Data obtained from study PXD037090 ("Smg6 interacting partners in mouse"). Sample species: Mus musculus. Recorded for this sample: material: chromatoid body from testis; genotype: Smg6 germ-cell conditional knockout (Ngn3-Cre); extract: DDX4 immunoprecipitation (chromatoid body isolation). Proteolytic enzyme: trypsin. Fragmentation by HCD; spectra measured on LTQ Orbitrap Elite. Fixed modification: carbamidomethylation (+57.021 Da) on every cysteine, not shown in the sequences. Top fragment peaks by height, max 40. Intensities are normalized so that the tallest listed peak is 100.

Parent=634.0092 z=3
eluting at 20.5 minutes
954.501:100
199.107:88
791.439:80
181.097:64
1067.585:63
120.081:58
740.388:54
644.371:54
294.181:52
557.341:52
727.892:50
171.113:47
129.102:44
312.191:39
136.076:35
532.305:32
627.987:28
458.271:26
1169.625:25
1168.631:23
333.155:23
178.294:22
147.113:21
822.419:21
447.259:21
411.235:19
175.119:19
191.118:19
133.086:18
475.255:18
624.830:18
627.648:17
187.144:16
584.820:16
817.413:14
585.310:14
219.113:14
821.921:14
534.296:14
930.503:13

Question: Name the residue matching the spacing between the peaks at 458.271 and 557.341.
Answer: The gap equals 99.070 and corresponds to valine (V), which has a residue mass of 99.068.

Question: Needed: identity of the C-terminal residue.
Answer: Arginine, i.e. R.

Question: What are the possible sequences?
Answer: FANLPNNAKLEMVPVSR
Confidence: very high, 99%

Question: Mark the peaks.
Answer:
* 175.119 = y1
* 458.271 = y4
* 557.341 = y5
* 930.503 = y8
* 727.892 = y13^2+
* 219.113 = b2
* 333.155 = b3
* 191.118 = a2
* 120.081 = Imm-F

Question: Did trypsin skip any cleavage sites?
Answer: No cut occurred after K9, so the count is 1.

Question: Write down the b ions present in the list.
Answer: b2 and b3.

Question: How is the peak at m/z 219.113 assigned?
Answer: The peak at m/z 219.113 is the ion b2, which here means the first 2 residues (FA), charge 1+.

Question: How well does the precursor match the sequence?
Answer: Calculation gives m/z 634.0085, hence an error of +1.1 ppm.